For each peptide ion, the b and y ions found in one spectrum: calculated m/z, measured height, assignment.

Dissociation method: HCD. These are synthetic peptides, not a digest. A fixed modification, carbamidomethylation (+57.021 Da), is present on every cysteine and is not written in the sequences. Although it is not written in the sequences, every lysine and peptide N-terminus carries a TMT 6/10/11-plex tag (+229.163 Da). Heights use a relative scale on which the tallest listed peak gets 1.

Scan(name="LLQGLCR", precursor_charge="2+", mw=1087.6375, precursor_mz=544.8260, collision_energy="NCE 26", data={175.12: (0.730, "y1"), 335.15: (0.080, "y2"), 343.25: (0.580, "b1"), 456.34: (0.290, "b2"), 505.26: (0.220, "y4"), 584.40: (0.280, "b3"), 633.31: (0.270, "y5"), 641.42: (0.400, "b4"), 746.40: (0.770, "y6"), 754.50: (1.000, "b5"), 914.53: (0.600, "b6")})

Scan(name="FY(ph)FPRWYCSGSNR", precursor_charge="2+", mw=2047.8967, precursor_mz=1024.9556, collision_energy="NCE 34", data={175.12: (1.000, "y1"), 289.16: (0.180, "y2"), 376.19: (0.190, "y3"), 377.24: (0.680, "b1"), 433.22: (0.330, "y4"), 520.25: (0.250, "y5"), 620.27: (0.630, "b2"), 641.79: (0.220, "y10++"), 680.28: (0.270, "y6"), 685.32: (0.080, "b7++"), 715.33: (0.180, "y11++"), 765.34: (0.070, "b8++"), 767.34: (0.600, "b3"), 836.84: (0.190, "y12++"), 837.36: (0.090, "b10++"), 843.34: (0.310, "y7"), 937.90: (0.490, "b12++"), 1020.49: (0.420, "b5"), 1029.42: (0.560, "y8"), 1206.57: (0.090, "b6"), 1282.57: (0.180, "y10"), 1369.63: (0.110, "b7")})

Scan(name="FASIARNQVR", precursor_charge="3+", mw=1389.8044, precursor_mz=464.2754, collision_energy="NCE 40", data={175.12: (0.880, "y1"), 274.19: (0.110, "y2"), 336.70: (0.020, "y5++"), 372.22: (0.040, "y6++"), 377.24: (0.300, "b1"), 402.25: (0.110, "y3"), 428.76: (0.030, "y7++"), 438.27: (0.140, "b6++"), 448.28: (0.510, "b2"), 472.28: (0.050, "y8++"), 495.29: (0.160, "b7++"), 507.79: (0.150, "y9++"), 516.29: (0.340, "y4"), 535.31: (1.000, "b3"), 559.32: (0.210, "b8++"), 608.85: (0.070, "b9++"), 648.39: (0.210, "b4"), 719.43: (0.090, "b5"), 743.43: (0.020, "y6"), 943.54: (0.010, "y8"), 1014.58: (0.020, "y9")})

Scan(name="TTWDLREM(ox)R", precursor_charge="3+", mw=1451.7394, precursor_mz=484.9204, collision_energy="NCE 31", data={175.12: (0.026, "y1"), 322.15: (0.053, "y2"), 331.22: (0.026, "b1"), 360.69: (0.908, "y5++"), 432.27: (0.066, "b2"), 451.20: (0.013, "y3"), 501.78: (0.039, "b6++"), 566.30: (0.092, "b7++"), 618.34: (0.039, "b3"), 639.82: (0.013, "b8++"), 733.37: (1.000, "b4")})

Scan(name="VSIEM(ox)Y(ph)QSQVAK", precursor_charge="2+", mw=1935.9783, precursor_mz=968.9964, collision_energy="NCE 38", data={329.24: (0.870, "b1"), 376.28: (1.000, "y1"), 416.27: (0.710, "b2"), 447.31: (0.770, "y2"), 529.35: (0.320, "b3"), 546.38: (0.310, "y3"), 658.40: (0.430, "b4"), 674.44: (0.130, "y4"), 761.47: (0.180, "y5"), 805.43: (0.030, "b5"), 889.53: (0.330, "y6"), 1132.56: (0.050, "y7")})

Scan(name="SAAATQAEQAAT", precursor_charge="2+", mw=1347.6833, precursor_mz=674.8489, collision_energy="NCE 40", data={120.07: (0.050, "y1"), 191.10: (0.030, "y2"), 317.20: (0.100, "b1"), 388.24: (0.220, "b2"), 459.28: (0.590, "b3"), 530.31: (1.000, "b4"), 631.36: (0.550, "b5"), 759.42: (0.570, "b6"), 830.46: (0.310, "b7"), 959.50: (0.250, "b8"), 1087.56: (0.030, "b9")})

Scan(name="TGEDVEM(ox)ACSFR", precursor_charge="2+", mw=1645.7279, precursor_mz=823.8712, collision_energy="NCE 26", data={175.12: (0.240, "y1"), 322.19: (0.050, "y2"), 331.22: (0.270, "b1"), 388.24: (0.080, "b2"), 409.22: (0.070, "y3"), 517.28: (0.270, "b3"), 569.25: (0.050, "y4"), 632.31: (1.000, "b4"), 640.29: (0.090, "y5"), 731.38: (0.160, "b5"), 787.32: (0.190, "y6"), 860.42: (0.380, "b6"), 916.37: (0.080, "y7"), 1007.46: (0.080, "b7"), 1015.43: (0.530, "y8"), 1078.49: (0.090, "b8"), 1130.46: (0.130, "y9"), 1238.52: (0.090, "b9"), 1316.52: (0.130, "y11")})

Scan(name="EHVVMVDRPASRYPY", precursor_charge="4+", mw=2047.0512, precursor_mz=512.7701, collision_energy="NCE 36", data={182.08: (0.010, "y1"), 248.64: (0.220, "b2++"), 279.13: (0.160, "y2"), 298.17: (0.110, "b3++"), 347.71: (0.060, "b4++"), 359.21: (0.280, "b1"), 413.23: (0.020, "b5++"), 427.21: (0.010, "y7++"), 442.20: (0.010, "y3"), 496.27: (1.000, "b2"), 505.26: (0.200, "y8++"), 536.29: (0.010, "b12+++"), 562.78: (0.050, "y9++"), 595.34: (0.150, "b3"), 612.31: (0.170, "y10++"), 677.83: (0.690, "y11++"), 685.33: (0.020, "y5"), 694.41: (0.020, "b4"), 727.37: (0.540, "y12++"), 756.37: (0.020, "y6"), 776.90: (0.040, "y13++"), 853.42: (0.100, "y7")})

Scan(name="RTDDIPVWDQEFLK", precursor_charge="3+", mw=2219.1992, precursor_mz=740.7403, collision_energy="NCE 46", data={193.64: (0.020, "b1++"), 301.68: (0.370, "b3++"), 359.19: (1.000, "b4++"), 376.28: (0.480, "y1"), 386.27: (0.060, "b1"), 415.73: (0.090, "b5++"), 464.26: (0.280, "b6++"), 487.32: (0.020, "b2"), 489.36: (0.270, "y2"), 513.79: (0.040, "b7++"), 602.35: (0.200, "b3"), 636.43: (0.190, "y3"), 664.35: (0.040, "b9++"), 717.37: (0.790, "b4"), 765.47: (0.080, "y4"), 830.46: (0.120, "b5"), 893.53: (0.030, "y5"), 927.51: (0.030, "b6"), 1008.56: (0.040, "y6"), 1026.58: (0.050, "b7"), 1327.68: (0.030, "b9")})

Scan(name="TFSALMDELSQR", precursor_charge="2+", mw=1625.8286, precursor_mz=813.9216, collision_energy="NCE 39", data={175.12: (0.600, "y1"), 303.18: (0.080, "y2"), 331.22: (0.520, "b1"), 374.19: (0.020, "y6++"), 390.21: (0.100, "y3"), 478.29: (0.240, "b2"), 503.29: (0.410, "y4"), 565.32: (0.330, "b3"), 632.34: (1.000, "y5"), 636.36: (0.550, "b4"), 747.36: (0.120, "y6"), 749.44: (0.520, "b5"), 878.40: (0.150, "y7"), 880.48: (0.170, "b6"), 991.49: (0.140, "y8"), 995.51: (0.550, "b7"), 1062.52: (0.140, "y9"), 1124.55: (0.360, "b8"), 1149.56: (0.220, "y10"), 1237.63: (0.100, "b9"), 1296.63: (0.310, "y11"), 1324.67: (0.030, "b10")})

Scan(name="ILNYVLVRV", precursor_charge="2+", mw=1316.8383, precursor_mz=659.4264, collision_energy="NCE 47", data={274.19: (0.180, "y2"), 343.25: (0.470, "b1"), 373.26: (0.050, "y3"), 456.34: (0.270, "b2"), 486.34: (0.100, "y4"), 570.38: (1.000, "b3"), 585.41: (0.040, "y5"), 733.44: (0.690, "b4"), 748.47: (0.030, "y6"), 832.51: (0.280, "b5"), 862.51: (0.050, "y7"), 945.60: (0.060, "b6"), 975.60: (0.080, "y8")})

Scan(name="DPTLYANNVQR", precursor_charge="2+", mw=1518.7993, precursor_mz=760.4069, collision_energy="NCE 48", data={175.12: (0.440, "y1"), 303.18: (0.100, "y2"), 345.20: (1.000, "b1"), 402.25: (0.060, "y3"), 442.25: (0.080, "b2"), 516.29: (0.070, "y4"), 543.30: (0.270, "b3"), 630.33: (0.060, "y5"), 656.38: (0.480, "b4"), 701.37: (0.060, "y6"), 819.45: (0.200, "b5"), 864.43: (0.060, "y7"), 890.48: (0.090, "b6"), 977.52: (0.020, "y8"), 1004.53: (0.040, "b7"), 1078.56: (0.030, "y9"), 1118.57: (0.020, "b8"), 1175.62: (0.210, "y10")})

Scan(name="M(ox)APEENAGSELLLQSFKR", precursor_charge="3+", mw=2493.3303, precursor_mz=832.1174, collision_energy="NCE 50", data={175.12: (1.000, "y1"), 266.69: (0.012, "y2++"), 377.21: (0.732, "b1"), 383.74: (0.035, "y4++"), 447.77: (0.035, "y5++"), 448.24: (0.860, "b2"), 532.38: (0.128, "y2"), 545.30: (0.058, "b3"), 560.86: (0.035, "y7++"), 617.40: (0.023, "y8++"), 674.34: (0.360, "b4"), 679.45: (0.116, "y3"), 725.43: (0.023, "y10++"), 766.48: (0.256, "y4"), 803.38: (0.279, "b5"), 894.54: (0.186, "y5"), 917.42: (0.116, "b6"), 988.46: (0.023, "b7"), 1007.62: (0.302, "y6"), 1120.70: (0.174, "y7"), 1233.79: (0.128, "y8"), 1362.83: (0.047, "y9"), 1449.86: (0.047, "y10"), 1506.88: (0.105, "y11"), 1577.92: (0.047, "y12"), 1691.96: (0.023, "y13")})

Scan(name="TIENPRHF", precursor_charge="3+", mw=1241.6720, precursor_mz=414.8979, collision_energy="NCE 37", data={166.09: (0.290, "y1"), 278.65: (0.140, "y4++"), 303.15: (0.310, "y2"), 331.22: (1.000, "b1"), 444.30: (0.970, "b2"), 459.25: (0.120, "y3"), 470.77: (0.400, "b6++"), 556.30: (0.690, "y4"), 573.34: (0.690, "b3"), 670.34: (0.320, "y5"), 687.39: (0.380, "b4"), 784.44: (0.040, "b5"), 799.38: (0.110, "y6"), 912.47: (0.030, "y7"), 940.54: (0.020, "b6")})